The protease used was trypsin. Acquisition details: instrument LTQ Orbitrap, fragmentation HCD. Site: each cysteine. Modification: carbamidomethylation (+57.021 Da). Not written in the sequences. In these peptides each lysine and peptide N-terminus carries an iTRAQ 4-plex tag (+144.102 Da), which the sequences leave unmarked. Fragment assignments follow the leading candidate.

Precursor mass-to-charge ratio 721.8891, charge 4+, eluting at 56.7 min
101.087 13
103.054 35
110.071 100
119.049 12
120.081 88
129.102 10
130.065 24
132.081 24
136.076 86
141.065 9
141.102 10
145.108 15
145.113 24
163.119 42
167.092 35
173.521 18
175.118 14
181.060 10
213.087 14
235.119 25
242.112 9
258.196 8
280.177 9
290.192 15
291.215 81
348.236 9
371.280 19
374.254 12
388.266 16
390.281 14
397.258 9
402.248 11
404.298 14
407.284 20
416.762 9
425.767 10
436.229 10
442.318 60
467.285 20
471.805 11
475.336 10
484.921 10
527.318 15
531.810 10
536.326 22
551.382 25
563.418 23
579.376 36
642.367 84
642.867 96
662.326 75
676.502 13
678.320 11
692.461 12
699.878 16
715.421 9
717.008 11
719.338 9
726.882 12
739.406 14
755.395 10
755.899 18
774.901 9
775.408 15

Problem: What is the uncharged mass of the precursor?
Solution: It is 2883.527 Da, since (m/z − 1.00728) × 4 gives that value.

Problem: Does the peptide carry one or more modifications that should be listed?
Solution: No modification to report.

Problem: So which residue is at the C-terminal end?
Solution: K = lysine.

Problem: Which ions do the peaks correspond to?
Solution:
  110.071 H immonium
  120.081 F immonium
  213.087 DP internal
  258.196 b(1)
  290.192 b(4)^2+
  291.215 y(1)
  371.280 b(2)
  397.258 b(6)^2+
  407.284 y(4)^2+
  416.762 b(7)-18^2+
  425.767 b(7)^2+
  442.318 b(3)
  467.285 b(8)-18^2+
  471.805 y(5)^2+
  527.318 y(6)-18^2+
  531.810 b(9)-18^2+
  536.326 y(6)^2+
  551.382 a(4)
  563.418 y(2)
  579.376 b(4)
  642.367 y(8)^2+
  642.867 y(8)^2+ isotope
  676.502 y(3)
  692.461 b(5)
  699.878 y(9)^2+
  755.395 y(10)-17^2+
  755.899 y(10)-17^2+ isotope

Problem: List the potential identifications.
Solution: ILAHLTGTEFMQDPDEEHLKK (99%)

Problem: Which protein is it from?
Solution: PDZ and LIM domain protein 7 (PDLIM7, Q9NR12), residues 169 to 189.

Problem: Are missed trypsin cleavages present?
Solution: missed=1; after K20.

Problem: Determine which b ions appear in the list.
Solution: b1, b2, b3, b4, b5, b6 and b7.

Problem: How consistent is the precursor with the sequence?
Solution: A theoretical m/z of 721.8864 puts the error at +3.7 ppm.